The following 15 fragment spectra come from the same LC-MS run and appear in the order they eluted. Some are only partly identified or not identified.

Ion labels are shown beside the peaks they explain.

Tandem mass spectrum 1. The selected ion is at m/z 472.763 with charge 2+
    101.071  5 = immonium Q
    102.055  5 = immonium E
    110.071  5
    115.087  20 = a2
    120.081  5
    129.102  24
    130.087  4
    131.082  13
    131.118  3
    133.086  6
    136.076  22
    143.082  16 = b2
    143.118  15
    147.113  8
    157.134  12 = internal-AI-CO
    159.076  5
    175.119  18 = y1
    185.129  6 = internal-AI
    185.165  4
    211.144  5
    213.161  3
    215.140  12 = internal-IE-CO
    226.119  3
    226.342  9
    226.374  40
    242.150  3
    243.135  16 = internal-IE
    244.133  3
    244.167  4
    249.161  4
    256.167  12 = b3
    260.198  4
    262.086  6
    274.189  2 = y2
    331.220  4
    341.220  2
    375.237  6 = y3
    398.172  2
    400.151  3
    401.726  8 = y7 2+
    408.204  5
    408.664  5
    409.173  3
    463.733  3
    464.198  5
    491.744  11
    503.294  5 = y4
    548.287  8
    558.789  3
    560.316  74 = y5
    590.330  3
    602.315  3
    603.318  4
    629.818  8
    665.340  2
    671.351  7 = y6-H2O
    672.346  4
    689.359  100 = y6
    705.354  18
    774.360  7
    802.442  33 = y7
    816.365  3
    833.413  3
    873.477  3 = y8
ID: AAIEGQTVR 0.99
Monoisotopic mass: 943.5087 Da
Bonds covered: 8 of 8
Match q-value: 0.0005
Protein match: Intermembrane lipid transfer protein VPS13D (VPS13D, Q5THJ4)

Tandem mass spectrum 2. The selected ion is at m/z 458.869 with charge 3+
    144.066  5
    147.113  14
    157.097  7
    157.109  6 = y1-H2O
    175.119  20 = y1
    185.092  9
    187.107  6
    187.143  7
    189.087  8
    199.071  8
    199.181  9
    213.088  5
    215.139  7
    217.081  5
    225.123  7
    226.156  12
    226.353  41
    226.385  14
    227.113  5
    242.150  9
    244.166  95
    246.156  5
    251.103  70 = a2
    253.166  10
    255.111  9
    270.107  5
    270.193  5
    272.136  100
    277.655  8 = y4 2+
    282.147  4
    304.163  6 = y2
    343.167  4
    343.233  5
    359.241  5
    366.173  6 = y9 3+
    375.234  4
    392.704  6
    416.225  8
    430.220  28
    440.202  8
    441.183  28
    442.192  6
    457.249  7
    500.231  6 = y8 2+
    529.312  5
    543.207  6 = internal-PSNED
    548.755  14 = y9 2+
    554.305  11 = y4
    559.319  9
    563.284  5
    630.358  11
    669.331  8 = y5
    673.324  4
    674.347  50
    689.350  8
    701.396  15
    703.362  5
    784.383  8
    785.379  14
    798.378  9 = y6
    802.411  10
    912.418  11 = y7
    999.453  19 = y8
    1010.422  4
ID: DYPSNEDLHER 0.99
Monoisotopic mass: 1373.5848 Da
Bonds covered: 8 of 10
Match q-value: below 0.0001
Protein match: Tuberin (TSC2, P49815)

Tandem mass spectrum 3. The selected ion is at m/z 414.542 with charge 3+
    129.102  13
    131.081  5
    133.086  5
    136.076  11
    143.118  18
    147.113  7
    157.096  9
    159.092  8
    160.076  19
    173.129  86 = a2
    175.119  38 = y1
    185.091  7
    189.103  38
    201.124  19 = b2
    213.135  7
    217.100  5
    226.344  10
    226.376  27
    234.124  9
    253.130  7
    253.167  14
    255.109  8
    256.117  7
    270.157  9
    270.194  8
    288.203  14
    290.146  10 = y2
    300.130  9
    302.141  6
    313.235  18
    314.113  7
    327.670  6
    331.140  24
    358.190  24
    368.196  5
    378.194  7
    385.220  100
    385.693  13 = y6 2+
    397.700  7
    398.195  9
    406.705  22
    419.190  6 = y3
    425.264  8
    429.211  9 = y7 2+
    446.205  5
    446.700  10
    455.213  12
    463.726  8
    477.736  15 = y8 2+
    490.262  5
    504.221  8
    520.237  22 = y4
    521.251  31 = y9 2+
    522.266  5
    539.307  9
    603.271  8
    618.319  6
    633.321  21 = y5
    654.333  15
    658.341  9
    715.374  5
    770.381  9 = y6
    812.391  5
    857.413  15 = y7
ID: SLSPSHLTEDR 0.99
Monoisotopic mass: 1240.6048 Da
Bonds covered: 9 of 10
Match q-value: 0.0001
Protein match: Zinc finger CCCH domain-containing protein 13 (ZC3H13, Q5T200)

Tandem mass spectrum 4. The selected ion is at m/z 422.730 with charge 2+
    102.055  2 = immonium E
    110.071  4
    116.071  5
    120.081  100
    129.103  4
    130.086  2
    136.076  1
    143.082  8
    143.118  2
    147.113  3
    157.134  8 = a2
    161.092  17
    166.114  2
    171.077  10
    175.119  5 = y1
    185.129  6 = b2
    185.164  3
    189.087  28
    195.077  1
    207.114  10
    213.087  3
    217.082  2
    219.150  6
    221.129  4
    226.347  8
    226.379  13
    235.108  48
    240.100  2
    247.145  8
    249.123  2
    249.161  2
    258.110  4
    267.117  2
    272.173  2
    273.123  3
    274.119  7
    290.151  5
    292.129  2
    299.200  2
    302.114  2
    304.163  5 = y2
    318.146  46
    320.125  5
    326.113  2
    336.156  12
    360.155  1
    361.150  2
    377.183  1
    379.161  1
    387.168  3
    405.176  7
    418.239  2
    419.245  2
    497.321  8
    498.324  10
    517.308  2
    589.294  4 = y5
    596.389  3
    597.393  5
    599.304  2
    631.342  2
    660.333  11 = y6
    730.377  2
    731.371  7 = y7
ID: LAAGLDER 0.90
Monoisotopic mass: 843.4450 Da
Bonds covered: 5 of 7
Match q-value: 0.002
Protein match: Voltage-dependent calcium channel beta subunit-associated regulatory protein (CBARP, Q8N350)

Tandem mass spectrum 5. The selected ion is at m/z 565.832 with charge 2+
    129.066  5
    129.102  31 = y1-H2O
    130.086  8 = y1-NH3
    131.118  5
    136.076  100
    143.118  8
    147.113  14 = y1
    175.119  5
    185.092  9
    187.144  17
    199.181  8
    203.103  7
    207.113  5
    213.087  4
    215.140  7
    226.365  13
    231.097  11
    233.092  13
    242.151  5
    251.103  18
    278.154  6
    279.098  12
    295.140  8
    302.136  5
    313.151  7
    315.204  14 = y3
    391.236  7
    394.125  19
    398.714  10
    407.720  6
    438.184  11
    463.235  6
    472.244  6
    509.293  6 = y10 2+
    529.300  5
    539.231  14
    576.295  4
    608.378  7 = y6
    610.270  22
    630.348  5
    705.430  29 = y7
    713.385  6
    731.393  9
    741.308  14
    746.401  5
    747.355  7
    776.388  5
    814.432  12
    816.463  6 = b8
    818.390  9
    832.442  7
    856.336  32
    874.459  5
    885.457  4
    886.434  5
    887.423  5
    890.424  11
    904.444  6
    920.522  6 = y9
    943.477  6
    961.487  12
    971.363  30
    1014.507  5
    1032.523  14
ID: IPSQPPPVPAK 0.90
Monoisotopic mass: 1129.6495 Da
Bonds covered: 6 of 10
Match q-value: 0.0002
Protein match: SAM and SH3 domain-containing protein 1 (SASH1, O94885)

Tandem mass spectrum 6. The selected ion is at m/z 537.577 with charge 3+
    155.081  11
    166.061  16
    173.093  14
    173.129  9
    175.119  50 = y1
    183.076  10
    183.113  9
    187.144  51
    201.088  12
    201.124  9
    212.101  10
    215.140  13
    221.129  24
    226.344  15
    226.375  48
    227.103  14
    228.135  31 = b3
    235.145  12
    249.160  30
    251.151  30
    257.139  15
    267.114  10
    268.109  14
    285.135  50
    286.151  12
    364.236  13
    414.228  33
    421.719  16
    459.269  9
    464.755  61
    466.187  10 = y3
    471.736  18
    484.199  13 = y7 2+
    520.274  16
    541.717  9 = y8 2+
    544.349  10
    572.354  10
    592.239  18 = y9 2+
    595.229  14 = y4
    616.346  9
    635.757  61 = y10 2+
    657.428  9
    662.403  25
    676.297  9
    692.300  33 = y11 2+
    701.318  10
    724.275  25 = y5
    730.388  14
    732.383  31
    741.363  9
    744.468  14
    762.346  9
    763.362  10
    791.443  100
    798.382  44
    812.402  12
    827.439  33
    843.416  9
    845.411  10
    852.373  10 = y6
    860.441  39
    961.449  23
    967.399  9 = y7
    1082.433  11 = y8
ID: GGLLSTDDKEEMC(cam)R 0.99
Monoisotopic mass: 1609.7076 Da
Bonds covered: 10 of 13
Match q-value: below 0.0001
Protein match: Intermembrane lipid transfer protein VPS13D (VPS13D, Q5THJ4)

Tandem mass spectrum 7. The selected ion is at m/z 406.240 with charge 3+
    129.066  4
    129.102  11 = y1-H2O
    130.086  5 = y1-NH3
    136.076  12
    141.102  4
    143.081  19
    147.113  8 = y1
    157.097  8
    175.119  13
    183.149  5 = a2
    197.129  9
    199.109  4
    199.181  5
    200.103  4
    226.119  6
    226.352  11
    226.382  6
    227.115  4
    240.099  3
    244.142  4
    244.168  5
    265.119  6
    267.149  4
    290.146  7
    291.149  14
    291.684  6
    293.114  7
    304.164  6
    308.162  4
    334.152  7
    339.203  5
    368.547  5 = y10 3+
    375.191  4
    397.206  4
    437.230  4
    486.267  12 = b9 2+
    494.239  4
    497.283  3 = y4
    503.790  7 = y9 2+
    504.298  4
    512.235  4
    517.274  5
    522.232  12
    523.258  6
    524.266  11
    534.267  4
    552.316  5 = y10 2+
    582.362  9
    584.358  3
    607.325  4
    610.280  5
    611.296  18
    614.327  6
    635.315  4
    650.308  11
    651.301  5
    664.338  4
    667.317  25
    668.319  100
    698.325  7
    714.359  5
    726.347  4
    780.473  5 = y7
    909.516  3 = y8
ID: LPPEGILHNVK 0.90
Monoisotopic mass: 1215.6976 Da
Bonds covered: 7 of 10
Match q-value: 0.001
Protein match: Intermembrane lipid transfer protein VPS13D (VPS13D, Q5THJ4)

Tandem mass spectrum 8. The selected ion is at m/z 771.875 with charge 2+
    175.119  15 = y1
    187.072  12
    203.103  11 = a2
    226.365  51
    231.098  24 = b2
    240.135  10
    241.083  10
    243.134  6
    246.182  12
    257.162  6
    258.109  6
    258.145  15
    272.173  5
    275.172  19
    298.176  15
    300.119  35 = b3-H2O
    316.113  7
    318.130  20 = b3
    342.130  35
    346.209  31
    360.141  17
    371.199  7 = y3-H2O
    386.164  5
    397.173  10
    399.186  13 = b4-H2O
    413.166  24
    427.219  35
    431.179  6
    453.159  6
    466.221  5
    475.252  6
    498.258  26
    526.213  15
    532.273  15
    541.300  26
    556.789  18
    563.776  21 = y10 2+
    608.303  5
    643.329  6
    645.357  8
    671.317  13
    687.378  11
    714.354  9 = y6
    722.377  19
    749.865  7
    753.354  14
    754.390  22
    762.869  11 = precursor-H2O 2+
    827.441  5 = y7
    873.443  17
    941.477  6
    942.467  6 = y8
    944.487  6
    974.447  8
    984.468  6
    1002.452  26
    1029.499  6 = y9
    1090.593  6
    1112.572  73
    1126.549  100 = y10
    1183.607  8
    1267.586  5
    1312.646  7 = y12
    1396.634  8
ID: TESVPSDINNPVDR 0.99
Monoisotopic mass: 1541.7322 Da
Bonds covered: 8 of 13
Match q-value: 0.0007
Protein match: Kinase suppressor of Ras 1 (KSR1, Q8IVT5)

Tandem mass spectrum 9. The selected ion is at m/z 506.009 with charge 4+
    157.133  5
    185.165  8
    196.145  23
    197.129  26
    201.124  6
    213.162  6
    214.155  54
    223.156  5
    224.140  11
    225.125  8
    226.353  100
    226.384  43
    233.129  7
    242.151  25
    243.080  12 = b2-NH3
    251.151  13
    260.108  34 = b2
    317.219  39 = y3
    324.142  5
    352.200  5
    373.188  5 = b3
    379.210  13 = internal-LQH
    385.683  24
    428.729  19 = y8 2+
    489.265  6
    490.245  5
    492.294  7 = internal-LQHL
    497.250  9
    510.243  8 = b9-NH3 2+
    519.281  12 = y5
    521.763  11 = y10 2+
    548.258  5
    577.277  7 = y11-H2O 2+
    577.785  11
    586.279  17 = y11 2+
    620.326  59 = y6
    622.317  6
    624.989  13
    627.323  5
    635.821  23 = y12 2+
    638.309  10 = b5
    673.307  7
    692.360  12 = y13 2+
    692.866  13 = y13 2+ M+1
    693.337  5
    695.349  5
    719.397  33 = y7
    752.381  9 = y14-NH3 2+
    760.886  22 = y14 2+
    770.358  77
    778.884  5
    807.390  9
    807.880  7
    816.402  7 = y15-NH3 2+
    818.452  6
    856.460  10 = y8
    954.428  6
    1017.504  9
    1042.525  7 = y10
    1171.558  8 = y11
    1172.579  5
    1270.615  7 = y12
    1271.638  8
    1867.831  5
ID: MQLQHLVEGEHVTSDGLK 0.99
Monoisotopic mass: 2020.0048 Da
Bonds covered: 12 of 17
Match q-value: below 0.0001
Protein match: Unconventional myosin-Vc (MYO5C, Q9NQX4)

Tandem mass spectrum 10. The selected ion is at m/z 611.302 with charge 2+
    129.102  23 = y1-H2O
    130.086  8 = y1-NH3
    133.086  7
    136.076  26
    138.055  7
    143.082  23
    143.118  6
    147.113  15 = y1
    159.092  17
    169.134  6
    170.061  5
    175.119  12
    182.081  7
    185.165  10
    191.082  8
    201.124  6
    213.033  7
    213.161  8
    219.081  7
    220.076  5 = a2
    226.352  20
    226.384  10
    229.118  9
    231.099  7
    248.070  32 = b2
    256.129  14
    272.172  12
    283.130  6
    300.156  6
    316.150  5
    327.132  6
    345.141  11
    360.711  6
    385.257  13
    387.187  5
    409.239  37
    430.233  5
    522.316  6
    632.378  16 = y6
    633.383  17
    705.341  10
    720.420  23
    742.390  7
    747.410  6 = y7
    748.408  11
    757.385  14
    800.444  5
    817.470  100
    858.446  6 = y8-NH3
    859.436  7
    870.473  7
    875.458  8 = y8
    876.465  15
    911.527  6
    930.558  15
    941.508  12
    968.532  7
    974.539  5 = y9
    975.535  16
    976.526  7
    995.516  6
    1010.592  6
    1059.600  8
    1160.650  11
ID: SC(cam)VQDPVAAFK 0.90
Monoisotopic mass: 1220.5860 Da
Bonds covered: 5 of 10
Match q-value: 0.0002
Protein match: Protein TANC1 (TANC1, Q9C0D5)

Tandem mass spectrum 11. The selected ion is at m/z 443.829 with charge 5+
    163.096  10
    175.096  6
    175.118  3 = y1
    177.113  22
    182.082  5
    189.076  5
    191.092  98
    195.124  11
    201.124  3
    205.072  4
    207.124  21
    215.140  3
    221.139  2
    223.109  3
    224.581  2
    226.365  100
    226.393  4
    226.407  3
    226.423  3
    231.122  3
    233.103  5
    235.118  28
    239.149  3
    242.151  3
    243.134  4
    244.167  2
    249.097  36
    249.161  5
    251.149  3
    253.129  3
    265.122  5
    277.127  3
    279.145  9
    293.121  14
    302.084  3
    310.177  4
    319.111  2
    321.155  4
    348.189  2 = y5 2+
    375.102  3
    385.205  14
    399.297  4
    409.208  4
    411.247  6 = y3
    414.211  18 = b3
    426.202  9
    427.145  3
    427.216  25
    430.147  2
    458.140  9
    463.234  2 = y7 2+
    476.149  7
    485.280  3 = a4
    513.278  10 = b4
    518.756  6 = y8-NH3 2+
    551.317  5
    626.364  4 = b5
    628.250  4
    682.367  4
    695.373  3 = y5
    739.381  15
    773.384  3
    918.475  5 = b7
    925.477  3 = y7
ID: RQEVIYELMQTEFHHVR 0.90
Monoisotopic mass: 2214.1004 Da
Bonds covered: 8 of 16
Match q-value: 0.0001
Protein match: A-kinase anchor protein 13 (AKAP13, Q12802)

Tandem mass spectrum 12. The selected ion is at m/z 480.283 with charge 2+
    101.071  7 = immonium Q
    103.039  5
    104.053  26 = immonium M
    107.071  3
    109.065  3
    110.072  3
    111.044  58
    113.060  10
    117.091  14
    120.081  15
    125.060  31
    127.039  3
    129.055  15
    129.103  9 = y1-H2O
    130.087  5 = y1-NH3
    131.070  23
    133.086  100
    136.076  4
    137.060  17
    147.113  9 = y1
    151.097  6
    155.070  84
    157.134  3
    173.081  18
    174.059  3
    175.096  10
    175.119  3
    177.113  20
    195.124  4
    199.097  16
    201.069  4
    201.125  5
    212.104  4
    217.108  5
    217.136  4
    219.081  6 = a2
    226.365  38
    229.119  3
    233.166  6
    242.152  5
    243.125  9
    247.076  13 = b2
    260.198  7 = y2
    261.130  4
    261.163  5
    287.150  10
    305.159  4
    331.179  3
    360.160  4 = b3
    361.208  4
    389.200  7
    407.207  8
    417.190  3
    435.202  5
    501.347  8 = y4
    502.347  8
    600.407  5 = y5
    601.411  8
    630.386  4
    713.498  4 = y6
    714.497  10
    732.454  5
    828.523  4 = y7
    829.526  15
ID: MDLVLQLK 0.90
Monoisotopic mass: 958.5521 Da
Bonds covered: 6 of 7
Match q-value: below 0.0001

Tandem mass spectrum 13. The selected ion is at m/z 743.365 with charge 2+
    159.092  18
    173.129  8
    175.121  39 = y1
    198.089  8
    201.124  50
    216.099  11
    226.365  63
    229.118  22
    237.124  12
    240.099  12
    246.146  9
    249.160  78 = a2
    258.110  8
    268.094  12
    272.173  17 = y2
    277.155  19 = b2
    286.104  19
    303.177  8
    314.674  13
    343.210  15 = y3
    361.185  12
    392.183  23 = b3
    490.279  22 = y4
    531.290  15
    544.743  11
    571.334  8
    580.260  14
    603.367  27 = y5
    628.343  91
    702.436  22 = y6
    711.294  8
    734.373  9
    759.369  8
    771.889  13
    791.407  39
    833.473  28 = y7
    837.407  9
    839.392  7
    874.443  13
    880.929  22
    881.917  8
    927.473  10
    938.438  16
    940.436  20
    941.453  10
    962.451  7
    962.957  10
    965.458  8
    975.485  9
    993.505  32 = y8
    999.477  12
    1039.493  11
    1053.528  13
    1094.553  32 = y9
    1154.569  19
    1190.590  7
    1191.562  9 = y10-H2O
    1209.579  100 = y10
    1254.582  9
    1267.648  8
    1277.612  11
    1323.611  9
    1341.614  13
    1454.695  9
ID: YIDTC(cam)MVIFAPR 0.99
Monoisotopic mass: 1484.7156 Da
Bonds covered: 10 of 11
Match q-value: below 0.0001
Protein match: Intermembrane lipid transfer protein VPS13D (VPS13D, Q5THJ4)
Looks chimeric with: DLYANTVLSGGTTM(ox)YPGIADR, charge 3, m/z 744.36; its peaks: b2 229.118, y3 361.185, y5 531.290, y6 628.343, y7 791.407, y8 938.438, y9 1039.493, y12 1254.582, y13 1341.614, y14 1454.695

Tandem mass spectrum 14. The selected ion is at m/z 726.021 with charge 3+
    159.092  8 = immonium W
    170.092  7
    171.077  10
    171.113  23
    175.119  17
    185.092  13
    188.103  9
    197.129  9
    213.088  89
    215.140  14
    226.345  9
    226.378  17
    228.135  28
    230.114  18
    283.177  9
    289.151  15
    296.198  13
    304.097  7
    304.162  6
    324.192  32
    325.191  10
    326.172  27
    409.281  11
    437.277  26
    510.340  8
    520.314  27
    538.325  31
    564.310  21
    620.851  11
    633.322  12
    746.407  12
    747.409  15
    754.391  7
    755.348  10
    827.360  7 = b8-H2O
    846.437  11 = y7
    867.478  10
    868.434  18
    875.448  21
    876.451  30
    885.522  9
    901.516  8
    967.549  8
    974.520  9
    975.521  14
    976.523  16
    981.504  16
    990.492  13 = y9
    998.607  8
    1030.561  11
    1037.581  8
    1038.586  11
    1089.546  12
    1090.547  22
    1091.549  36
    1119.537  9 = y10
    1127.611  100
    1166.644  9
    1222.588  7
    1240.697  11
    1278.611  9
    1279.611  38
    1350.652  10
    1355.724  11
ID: METGDPITVIEGSPDSTIWK 0.60; something else 0.40

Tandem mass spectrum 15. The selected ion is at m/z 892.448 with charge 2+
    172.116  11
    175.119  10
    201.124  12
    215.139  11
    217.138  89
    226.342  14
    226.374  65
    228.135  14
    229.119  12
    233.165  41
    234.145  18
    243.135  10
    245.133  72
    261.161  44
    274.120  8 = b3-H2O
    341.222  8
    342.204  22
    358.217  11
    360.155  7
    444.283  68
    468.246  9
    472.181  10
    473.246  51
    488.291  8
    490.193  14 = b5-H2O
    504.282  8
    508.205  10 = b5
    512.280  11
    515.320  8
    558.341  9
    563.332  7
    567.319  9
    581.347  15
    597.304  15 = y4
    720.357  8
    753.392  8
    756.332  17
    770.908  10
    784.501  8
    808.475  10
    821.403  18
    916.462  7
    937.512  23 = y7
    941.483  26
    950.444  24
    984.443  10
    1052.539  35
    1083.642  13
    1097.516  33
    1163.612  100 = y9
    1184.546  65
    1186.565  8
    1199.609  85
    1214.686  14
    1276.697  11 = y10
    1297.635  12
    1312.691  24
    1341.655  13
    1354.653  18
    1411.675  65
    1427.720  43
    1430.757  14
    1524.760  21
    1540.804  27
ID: GSFSEIPELQVWYTK 0.90
Monoisotopic mass: 1782.8829 Da
Bonds covered: 4 of 14
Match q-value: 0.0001
Protein match: Galactocerebrosidase (GALC, P54803)
Looks chimeric with: LFIGGLSFETTDESLR, charge 2, m/z 892.95; its peaks: y1 175.119, b2 261.161, b5 488.291, y4 504.282, y6 720.357, y7 821.403, y8 950.444, y9 1097.516, y10 1184.546, y11 1297.635, y12 1354.653, y13 1411.675, y14 1524.760

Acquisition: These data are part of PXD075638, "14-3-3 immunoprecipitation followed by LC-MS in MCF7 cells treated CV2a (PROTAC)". Organism of origin: Homo sapiens. The study tests whether a molecular glue-based PROTAC (CV2a), linking a 14-3-3/ERα stabilizer to a VHL ligand, stabilizes the 14-3-3/ERα complex in cells. MCF7 cells were treated with vehicle (DMSO) or 10 µM CV2a for 6 or 24 h, and endogenous 14-3-3 was immunoprecipitated and its interactors were profiled by label-free LC-MS/MS. Peptides were produced with trypsin as the protease. Spectra were acquired by HCD fragmentation; the instrument was Orbitrap Exploris 480.